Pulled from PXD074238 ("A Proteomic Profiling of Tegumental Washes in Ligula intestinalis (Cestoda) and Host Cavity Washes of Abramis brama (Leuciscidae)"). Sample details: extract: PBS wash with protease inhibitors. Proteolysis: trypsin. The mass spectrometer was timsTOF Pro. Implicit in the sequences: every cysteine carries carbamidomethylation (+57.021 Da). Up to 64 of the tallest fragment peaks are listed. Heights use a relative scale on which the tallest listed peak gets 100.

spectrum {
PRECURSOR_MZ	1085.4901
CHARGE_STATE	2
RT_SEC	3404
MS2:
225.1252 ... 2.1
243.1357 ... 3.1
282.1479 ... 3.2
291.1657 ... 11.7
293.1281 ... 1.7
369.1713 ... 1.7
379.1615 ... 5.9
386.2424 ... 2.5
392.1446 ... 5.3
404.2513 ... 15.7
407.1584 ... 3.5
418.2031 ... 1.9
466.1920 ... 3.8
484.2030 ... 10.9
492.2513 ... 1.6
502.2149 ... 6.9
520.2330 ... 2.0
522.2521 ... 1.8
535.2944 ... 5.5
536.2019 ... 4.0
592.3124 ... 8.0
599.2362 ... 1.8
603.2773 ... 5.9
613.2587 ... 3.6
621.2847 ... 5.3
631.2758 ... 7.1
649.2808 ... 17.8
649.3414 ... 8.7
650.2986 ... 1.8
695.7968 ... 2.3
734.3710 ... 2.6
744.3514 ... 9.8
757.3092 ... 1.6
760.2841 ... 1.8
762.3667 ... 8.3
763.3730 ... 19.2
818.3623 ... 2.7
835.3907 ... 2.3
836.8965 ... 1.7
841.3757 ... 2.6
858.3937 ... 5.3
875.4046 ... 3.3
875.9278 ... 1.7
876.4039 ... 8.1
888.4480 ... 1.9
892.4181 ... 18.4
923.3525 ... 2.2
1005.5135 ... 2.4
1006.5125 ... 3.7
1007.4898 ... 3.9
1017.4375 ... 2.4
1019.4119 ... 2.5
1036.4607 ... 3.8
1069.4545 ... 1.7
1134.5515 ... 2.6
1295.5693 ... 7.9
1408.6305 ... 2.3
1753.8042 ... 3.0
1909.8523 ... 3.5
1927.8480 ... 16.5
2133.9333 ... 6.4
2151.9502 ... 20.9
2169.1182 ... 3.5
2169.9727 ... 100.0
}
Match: EIGSDFLNCEIENGGMLGSK [99%]
Modified residues: only the fixed ones | Monoisotopic mass: 2168.9718 Da | Share of listed intensity explained: 74% | Cleavages seen: 14 of 19 | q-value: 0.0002
Marked peaks: parent = 2169.9727; y8 = 763.3730; y9 = 892.4181; b6 = 649.2808; y18 = 1927.8480; y4 = 404.2513; y3 = 291.1657; b5-18 = 484.2030; b7-18 = 744.3514; y7 = 649.3414; b7 = 762.3667; b8 = 876.4039; y6 = 592.3124; b6-18 = 631.2758; b5 = 502.2149; y5 = 535.2944; a6 = 621.2847; b8-18 = 858.3937; b9 = 1036.4607; internal GSDF = 407.1584; y18-18 = 1909.8523; y9-17 = 875.4046; b3-18 = 282.1479; b2 = 243.1357; y11 = 1134.5515; a7 = 734.3710; b9-17 = 1019.4119; y4-18 = 386.2424; y10 = 1005.5135; y13-18^2 = 695.7968; y13 = 1408.6305; b2-18 = 225.1252; b4-18 = 369.1713